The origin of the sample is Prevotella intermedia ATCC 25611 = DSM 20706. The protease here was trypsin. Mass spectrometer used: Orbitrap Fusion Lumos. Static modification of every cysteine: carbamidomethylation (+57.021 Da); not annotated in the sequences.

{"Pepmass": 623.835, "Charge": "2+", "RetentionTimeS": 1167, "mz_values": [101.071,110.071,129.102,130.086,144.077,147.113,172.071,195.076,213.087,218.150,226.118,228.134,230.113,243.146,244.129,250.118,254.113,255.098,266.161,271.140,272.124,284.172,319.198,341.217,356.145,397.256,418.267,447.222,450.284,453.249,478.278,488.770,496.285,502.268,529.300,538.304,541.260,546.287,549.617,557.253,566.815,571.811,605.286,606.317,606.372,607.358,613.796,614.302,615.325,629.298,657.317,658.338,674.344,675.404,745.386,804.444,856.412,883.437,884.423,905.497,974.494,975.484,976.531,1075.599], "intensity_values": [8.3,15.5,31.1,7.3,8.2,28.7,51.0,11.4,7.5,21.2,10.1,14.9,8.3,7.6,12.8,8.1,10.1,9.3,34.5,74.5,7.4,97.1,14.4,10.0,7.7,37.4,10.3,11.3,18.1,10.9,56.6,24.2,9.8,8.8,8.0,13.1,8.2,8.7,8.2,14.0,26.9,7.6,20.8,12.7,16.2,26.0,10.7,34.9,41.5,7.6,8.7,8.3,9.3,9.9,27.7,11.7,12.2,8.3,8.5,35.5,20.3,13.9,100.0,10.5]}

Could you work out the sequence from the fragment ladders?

Given a precursor m/z of 623.835 and a charge of 2+, the neutral mass equals 1245.655 Da.

The y ions, taken from the C-terminus, build up from water plus a proton (19.018):
y1 147.113: +128.095 = K
y2 218.150: +71.037 = A
y3 319.198: +101.048 = T
y4 418.267: +99.069 = V
y6 675.404: +257.137 = maybe E + K, or R + T; order not shown
y7 804.444: +129.040 = E
y8 905.497: +101.053 = T
y9 976.531: +71.034 = A
y10 1075.599: +99.068 = V
Step from the final y ion to the whole peptide (MH+): 171.06 = maybe G + N; order not shown

Series: b; read from: N-terminus; start: a proton (1.007):
b2 172.071: +171.064 = maybe G + N; order not shown
b3 271.140: +99.069 = V

Result: <171.064>VATE<257.137>VTAK, incomplete where a mass is shown.

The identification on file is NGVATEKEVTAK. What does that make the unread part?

NG weighs 171.064, for the gap of 171.064.
KE weighs 257.138, for the gap of 257.137.
The peptide's calculated mass is 1245.656 Da.

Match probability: 99%
Marked peaks: 147.113 is y1, 218.150 is y2, 319.198 is y3, 418.267 is y4, 675.404 is y6, 804.444 is y7, 905.497 is y8, 453.249 is y8^2, 976.531 is y9, 488.770 is y9^2, 1075.599 is y10, 538.304 is y10^2, 566.815 is y11^2, 172.071 is b2, 271.140 is b3, 129.102 is y1-H2O, 130.086 is y1-NH3, 529.300 is y5-H2O, 254.113 is b3-NH3, 144.077 is a2, 243.146 is a3, 615.325 is precursor-NH3^2, 228.134 is internal-GVA